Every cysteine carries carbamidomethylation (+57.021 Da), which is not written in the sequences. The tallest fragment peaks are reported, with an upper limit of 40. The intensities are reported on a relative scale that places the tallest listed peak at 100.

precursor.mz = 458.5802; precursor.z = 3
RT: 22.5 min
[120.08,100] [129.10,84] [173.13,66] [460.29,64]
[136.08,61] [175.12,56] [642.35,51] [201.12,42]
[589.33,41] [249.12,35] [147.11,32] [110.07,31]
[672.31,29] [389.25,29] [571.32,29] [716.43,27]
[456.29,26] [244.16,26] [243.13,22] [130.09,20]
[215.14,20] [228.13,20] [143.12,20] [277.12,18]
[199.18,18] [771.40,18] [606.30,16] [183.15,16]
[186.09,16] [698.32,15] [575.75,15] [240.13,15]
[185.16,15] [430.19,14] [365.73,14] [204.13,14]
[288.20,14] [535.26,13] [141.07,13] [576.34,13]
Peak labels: 175.12 [y1 +R]; 288.20 [y2 +I]; 389.25 [y3 +T]; 460.29 [y4 +A]; 589.33 [y5 +E]; 243.13 [b2 +LE]; 672.31 [b6]; 571.32 [y5-H2O]; 215.14 [a2]; 430.19 [int KGED]
First choice: LEKGEDLEATIR
Assignment confidence: confident, 99%
Mods: none | Monoisotopic mass: 1372.7198 Da | Matched intensity: 27% | Measured neutral mass: 1372.719 Da

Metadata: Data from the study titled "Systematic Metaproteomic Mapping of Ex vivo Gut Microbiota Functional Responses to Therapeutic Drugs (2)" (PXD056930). Sample conditions: organism: human gut metagenome; material: feces (ex vivo cultured gut microbiota). Protein cleavage by trypsin. Note that the data were acquired on Orbitrap Exploris 480 with HCD fragmentation.